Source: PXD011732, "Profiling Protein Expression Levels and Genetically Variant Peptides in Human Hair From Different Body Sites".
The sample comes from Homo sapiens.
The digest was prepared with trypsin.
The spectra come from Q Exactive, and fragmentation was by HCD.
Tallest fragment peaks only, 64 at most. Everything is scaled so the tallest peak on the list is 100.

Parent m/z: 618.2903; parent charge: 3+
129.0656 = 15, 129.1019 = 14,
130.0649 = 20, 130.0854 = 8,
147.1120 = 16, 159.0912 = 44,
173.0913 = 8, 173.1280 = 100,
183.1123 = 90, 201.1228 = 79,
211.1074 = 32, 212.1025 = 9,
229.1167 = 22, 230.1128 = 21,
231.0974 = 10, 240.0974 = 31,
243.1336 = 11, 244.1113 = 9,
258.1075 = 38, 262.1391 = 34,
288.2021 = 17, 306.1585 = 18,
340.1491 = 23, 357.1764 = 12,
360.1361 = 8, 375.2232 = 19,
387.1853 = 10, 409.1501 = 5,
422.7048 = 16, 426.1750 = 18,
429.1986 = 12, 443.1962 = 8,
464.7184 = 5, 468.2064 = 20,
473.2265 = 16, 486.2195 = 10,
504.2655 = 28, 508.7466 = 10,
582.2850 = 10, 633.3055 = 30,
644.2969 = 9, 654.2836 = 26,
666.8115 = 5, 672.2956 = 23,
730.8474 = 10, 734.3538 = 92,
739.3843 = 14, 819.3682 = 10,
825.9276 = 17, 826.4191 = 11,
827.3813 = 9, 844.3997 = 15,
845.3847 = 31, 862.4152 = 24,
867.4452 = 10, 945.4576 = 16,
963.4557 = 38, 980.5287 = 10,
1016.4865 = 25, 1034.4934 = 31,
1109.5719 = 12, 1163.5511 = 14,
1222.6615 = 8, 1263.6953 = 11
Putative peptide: EVEQWFATQTEELN(+0.98)K
Reliability: 99%
PTMs: deamidation on N14; Molecular formula: C82H121N19O30; Error: -1.9 ppm; Explained intensity: 68%; Bonds covered: 12 of 14; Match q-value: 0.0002; Observed mass: 1851.849 Da; Stretches of unproven order: E1-V2, E3-Q4
Peak labels:
129.0656 = 15 "unassigned", 129.1019 = 14 "y1-H2O",
130.0649 = 20 "unassigned", 130.0854 = 8 "y1-NH3",
147.1120 = 16 "y1", 159.0912 = 44 "imm W",
173.0913 = 8 "int. AT", 173.1280 = 100 "unassigned",
183.1123 = 90 "unassigned", 201.1228 = 79 "a2",
211.1074 = 32 "b2-H2O", 212.1025 = 9 "int. TQ-H2O",
229.1167 = 22 "b2", 230.1128 = 21 "int. TQ",
231.0974 = 10 "int. TE", 240.0974 = 31 "int. EQ-H2O",
243.1336 = 11 "int. EL", 244.1113 = 9 "unassigned",
258.1075 = 38 "int. EQ", 262.1391 = 34 "y2",
288.2021 = 17 "unassigned", 306.1585 = 18 "unassigned",
340.1491 = 23 "b3-H2O", 357.1764 = 12 "int. VEQ",
360.1361 = 8 "int. TEE", 375.2232 = 19 "y3",
387.1853 = 10 "unassigned", 409.1501 = 5 "unassigned",
422.7048 = 16 "y7-H2O++", 426.1750 = 18 "unassigned",
429.1986 = 12 "unassigned", 443.1962 = 8 "unassigned",
464.7184 = 5 "unassigned", 468.2064 = 20 "b4-H2O",
473.2265 = 16 "y8-H2O++", 486.2195 = 10 "b4",
504.2655 = 28 "y4", 508.7466 = 10 "y9-H2O++",
582.2850 = 10 "y10-H2O++", 633.3055 = 30 "y5",
644.2969 = 9 "a5", 654.2836 = 26 "b5-H2O",
666.8115 = 5 "unassigned", 672.2956 = 23 "b5",
730.8474 = 10 "unassigned", 734.3538 = 92 "y6",
739.3843 = 14 "unassigned", 819.3682 = 10 "b6",
825.9276 = 17 "unassigned", 826.4191 = 11 "unassigned",
827.3813 = 9 "unassigned", 844.3997 = 15 "y7-H2O",
845.3847 = 31 "y7-NH3", 862.4152 = 24 "y7",
867.4452 = 10 "unassigned", 945.4576 = 16 "y8-H2O",
963.4557 = 38 "y8", 980.5287 = 10 "unassigned",
1016.4865 = 25 "y9-H2O", 1034.4934 = 31 "y9",
1109.5719 = 12 "unassigned", 1163.5511 = 14 "y10-H2O",
1222.6615 = 8 "unassigned", 1263.6953 = 11 "unassigned"